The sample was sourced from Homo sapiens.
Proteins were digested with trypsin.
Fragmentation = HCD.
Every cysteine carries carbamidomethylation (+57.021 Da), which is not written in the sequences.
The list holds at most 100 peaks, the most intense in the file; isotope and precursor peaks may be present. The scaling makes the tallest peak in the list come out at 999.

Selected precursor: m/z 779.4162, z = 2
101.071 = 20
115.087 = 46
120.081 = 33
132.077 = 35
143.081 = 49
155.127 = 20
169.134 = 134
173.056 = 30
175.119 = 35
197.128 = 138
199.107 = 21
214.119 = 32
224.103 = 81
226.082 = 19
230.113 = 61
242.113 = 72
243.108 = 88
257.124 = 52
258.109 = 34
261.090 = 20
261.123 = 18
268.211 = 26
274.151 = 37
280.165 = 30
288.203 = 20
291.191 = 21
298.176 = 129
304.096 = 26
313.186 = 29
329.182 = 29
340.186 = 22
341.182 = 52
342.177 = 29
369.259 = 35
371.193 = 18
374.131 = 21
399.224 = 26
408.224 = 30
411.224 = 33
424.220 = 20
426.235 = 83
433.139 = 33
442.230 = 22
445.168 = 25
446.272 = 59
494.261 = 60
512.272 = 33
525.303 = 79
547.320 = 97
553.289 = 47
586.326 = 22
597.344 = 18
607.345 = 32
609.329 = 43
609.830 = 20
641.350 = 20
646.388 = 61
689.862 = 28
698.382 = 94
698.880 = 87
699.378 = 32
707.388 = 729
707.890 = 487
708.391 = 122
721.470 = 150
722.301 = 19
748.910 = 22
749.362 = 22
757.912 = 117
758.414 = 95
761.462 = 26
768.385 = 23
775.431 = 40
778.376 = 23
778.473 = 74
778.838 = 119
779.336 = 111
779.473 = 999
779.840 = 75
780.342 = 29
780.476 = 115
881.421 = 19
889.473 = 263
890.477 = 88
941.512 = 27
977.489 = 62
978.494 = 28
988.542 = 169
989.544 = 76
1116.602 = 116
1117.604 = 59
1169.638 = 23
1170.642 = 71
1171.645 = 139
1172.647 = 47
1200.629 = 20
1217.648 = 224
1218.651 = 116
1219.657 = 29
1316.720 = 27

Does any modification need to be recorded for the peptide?
Yes. Reportable: carbamylation on the N-terminus.

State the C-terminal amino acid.
Arginine (R)

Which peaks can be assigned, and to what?
imm(Q) 101.071; int(PV-CO) 169.134; y1 175.119; int(PV) 197.128; a2 214.119; b2-H2O 224.103; int(TQ) 230.113; b2 242.113; int(PVT-H2O) 280.165; y2 288.203; int(PVT) 298.176; a3 313.186; int(VTQ) 329.182; b3 341.182; int(QVN) 342.177; b4-H2O 424.220; int(PVTQ) 426.235; b4 442.230; y4 446.272; int(PVTQV) 525.303; y5 547.320; y11(2+) 609.329; y11(2+)+i 609.830; y6 646.388; y13-H2O(2+) 698.382; y13-H2O(2+)+i 698.880; y13-H2O(2+)+2i 699.378; y13(2+) 707.388; y13(2+)+i 707.890; y13(2+)+2i 708.391; y7 775.431; y8 889.473; y8+i 890.477; y9 988.542; y9+i 989.544; y10 1116.602; y10+i 1117.604; y11-NH3 1200.629; y11 1217.648; y11+i 1218.651; y11+2i 1219.657; y12 1316.720

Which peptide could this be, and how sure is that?
[Carbamyl]-TPVTQVNEVTGTLR (confidence 0.99)

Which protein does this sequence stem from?
Large ribosomal subunit protein mL49 (MRPL49, Q13405), residues 135 to 148.